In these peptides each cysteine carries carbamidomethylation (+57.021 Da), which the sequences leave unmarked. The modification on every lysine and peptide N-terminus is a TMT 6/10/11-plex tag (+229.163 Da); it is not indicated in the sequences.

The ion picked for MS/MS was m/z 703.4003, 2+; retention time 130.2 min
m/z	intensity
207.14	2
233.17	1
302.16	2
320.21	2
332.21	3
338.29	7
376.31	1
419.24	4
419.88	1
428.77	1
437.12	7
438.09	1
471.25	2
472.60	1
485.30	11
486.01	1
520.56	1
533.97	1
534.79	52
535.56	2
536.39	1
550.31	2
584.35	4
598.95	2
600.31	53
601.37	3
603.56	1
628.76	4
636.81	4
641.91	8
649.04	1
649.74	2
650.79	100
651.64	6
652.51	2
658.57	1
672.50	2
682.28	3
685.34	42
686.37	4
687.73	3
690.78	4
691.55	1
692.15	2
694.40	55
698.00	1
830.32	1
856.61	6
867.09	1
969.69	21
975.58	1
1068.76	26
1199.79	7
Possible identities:
1. QILNSAIVMTS 99%
Precursor mass error: +0.8 ppm
Share of listed intensity explained: 28%
Bond coverage: 5 of 10
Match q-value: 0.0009
Taxon: Paratrimastix pyriformis
Measured neutral mass: 1404.786 Da
Termini: one end was not made by the enzyme
Order not shown by the fragments: Q1-L3, N4-A6, T10-S11
Matched peaks:
y2	207.14
y3	338.29
y4-H2O	419.24
y5	550.31
b3	584.35
p-H2O^2	694.40
b6	856.61
b7	969.69
b8	1068.76
b9	1199.79

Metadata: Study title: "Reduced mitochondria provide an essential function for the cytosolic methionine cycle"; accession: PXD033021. The origin of the sample is Paratrimastix pyriformis. Enzymatic digestion was performed using trypsin. MS/MS on Orbitrap Fusion, fragmentation by CID. Expect fragment mass errors of up to 0.5 m/z.